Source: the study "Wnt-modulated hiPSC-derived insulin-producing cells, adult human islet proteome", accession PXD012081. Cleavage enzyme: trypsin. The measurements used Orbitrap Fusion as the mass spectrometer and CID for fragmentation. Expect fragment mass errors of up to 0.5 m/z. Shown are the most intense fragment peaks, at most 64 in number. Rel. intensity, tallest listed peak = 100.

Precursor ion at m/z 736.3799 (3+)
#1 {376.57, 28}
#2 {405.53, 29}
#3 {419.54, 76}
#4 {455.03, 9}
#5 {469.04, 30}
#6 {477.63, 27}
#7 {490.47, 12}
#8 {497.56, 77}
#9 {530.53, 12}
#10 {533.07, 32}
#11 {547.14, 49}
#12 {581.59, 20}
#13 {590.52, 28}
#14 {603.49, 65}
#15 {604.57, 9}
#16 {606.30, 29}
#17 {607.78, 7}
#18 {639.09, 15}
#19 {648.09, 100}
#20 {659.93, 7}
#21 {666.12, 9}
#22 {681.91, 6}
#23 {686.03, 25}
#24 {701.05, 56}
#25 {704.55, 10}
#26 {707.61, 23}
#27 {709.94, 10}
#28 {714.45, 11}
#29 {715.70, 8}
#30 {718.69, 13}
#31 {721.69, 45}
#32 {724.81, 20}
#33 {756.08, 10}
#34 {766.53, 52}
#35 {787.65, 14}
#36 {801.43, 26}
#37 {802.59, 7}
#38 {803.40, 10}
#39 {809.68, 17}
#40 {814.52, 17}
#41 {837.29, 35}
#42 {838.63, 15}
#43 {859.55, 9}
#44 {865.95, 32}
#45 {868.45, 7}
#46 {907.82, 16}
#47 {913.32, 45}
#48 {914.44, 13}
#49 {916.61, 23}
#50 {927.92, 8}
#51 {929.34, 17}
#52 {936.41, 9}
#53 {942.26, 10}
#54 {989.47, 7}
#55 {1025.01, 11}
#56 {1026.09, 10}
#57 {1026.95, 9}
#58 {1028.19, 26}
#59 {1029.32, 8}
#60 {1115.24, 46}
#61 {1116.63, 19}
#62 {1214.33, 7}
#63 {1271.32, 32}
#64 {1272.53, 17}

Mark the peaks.
648.09  b10^2
497.56  b7^2
419.54  b5^2
603.49  b3
766.53  y4
547.14  b8^2
1115.24  y7
721.69  b11^2
913.32  y5
837.29  b5
1271.32  y9
865.95  b13^2
606.30  y3
590.52  b9^2
1028.19  y6
801.43  b12^2
686.03  y10^2
914.44  y5+i
803.40  y12^2
604.57  b3+i
859.55  y13^2
936.41  b6
1029.32  y6+i
607.78  y8^2
1214.33  y8

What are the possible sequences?
[TMT6plex]-EMLPHVGVSDFC[Carbamidomethyl]ETK[TMT6plex] 0.99

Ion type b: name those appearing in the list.
b3, b5, b6, b7, b8, b9, b10, b11, b12 and b13.

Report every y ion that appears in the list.
y3, y4, y5, y6, y7, y8, y9, y10, y12 and y13.